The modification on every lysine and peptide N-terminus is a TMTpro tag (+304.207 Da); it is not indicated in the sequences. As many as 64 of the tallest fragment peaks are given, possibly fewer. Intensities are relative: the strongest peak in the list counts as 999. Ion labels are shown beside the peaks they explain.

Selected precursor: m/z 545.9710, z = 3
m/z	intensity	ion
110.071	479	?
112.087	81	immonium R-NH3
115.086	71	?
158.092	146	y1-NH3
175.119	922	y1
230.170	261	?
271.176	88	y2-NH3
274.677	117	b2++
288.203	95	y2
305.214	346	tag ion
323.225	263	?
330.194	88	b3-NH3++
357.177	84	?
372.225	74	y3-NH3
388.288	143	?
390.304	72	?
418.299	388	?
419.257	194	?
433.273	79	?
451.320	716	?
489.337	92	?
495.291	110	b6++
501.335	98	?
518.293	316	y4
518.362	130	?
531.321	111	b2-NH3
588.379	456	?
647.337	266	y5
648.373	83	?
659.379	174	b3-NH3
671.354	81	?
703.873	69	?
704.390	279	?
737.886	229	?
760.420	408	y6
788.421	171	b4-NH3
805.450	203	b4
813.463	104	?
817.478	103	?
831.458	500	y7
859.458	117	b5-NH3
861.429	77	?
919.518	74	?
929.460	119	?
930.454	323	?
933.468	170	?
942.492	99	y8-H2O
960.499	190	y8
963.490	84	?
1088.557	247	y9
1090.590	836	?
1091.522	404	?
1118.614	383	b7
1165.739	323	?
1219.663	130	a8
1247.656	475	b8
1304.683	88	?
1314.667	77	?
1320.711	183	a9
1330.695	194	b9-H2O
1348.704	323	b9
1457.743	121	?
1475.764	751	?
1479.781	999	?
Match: SRQEALEETLR, firm
Chemical formula: C62[13C]7H119N19[15N]2O24 | Precursor mass error: -0.0 ppm | Intensity explained: 42% | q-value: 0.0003 | Protein match: FERM domain-containing protein 4A (Frmd4a, Q8BIE6) | Organism: Mus musculus | Measured neutral mass: 1634.891 Da | Residues the ladder does not order: S1-R2

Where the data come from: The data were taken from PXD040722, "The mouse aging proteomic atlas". In terms of species, the sample is from Mus musculus. Sample conditions: strain: C57BL/6J; genotype: wild type; mixed in run: ages 6, 15, 24 and 30 months. Proteins were cut into peptides with trypsin. MS used: Orbitrap Fusion Lumos.